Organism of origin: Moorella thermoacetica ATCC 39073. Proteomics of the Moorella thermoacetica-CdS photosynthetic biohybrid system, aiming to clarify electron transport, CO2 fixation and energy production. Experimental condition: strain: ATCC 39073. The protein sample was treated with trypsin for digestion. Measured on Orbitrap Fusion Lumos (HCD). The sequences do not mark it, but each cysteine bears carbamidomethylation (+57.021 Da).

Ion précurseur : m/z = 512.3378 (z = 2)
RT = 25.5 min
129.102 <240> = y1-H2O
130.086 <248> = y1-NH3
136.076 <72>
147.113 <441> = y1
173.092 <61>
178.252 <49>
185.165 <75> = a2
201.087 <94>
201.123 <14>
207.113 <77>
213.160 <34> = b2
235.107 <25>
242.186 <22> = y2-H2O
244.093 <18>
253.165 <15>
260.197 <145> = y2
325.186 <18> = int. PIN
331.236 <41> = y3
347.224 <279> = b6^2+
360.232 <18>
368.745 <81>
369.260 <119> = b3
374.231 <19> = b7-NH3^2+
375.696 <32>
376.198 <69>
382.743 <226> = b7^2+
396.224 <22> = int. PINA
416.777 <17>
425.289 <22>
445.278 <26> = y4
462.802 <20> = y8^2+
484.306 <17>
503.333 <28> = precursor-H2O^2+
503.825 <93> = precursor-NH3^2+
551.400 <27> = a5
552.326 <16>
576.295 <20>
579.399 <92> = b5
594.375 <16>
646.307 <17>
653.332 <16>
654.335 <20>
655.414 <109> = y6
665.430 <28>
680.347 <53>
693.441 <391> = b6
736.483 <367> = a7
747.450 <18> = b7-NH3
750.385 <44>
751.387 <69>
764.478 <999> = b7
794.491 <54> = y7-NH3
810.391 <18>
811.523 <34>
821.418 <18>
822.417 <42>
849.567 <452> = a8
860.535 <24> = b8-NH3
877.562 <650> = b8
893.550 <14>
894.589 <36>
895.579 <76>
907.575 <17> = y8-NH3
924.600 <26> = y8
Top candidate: VLRPINALK [99%]
PTMs: none | Theoretical neutral mass: 1022.6600 Da | Bonds covered: 7 of 8 | Protein: Pyruvate:ferredoxin oxidoreductase (Moth_0064, Q2RMD6) | Order not fixed by the main ion series: P4-I5